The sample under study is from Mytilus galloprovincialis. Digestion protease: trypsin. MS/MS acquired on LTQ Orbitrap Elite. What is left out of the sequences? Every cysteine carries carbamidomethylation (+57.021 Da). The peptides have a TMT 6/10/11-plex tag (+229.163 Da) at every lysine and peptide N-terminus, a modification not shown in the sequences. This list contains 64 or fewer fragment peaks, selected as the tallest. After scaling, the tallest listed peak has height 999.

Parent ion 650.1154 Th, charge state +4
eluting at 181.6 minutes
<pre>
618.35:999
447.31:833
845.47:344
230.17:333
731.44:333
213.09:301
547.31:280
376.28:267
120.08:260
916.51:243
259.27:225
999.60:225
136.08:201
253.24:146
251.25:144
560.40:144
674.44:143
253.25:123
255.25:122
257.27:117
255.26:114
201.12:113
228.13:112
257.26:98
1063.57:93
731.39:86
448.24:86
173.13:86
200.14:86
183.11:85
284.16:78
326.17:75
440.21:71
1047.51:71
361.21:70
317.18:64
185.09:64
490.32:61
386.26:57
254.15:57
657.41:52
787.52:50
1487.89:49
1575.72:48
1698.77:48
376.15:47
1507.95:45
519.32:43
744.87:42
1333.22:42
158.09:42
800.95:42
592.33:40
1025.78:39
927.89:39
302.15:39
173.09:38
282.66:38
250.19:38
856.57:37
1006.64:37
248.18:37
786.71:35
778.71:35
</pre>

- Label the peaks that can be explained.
  618.35  b4
447.31  y2
845.47  b6
230.17  cleaved tag
731.44  b5
213.09  int PD
547.31  b3
376.28  y1
120.08  imm(F)
916.51  b7
999.60  y7
136.08  imm(Y)
560.40  y3
674.44  y4
201.12  int TV
228.13  int IN
1063.57  b8
448.24  b2
173.13  int TV-CO
200.14  int IN-CO
183.11  int TV-H2O
326.17  int PDI
440.21  int PDIN
361.21  b1
185.09  int PD-CO
657.41  y4-NH3
787.52  y5
376.15  int YPD
519.32  a3
173.09  int TA

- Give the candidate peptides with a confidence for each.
  MSVAINAFTVTAYPDINIAK (99%)

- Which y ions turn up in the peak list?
  y1, y2, y3, y4, y5 and y7.

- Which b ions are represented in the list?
  b1, b2, b3, b4, b5, b6, b7 and b8.

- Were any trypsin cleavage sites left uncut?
  Missed cleavages: none.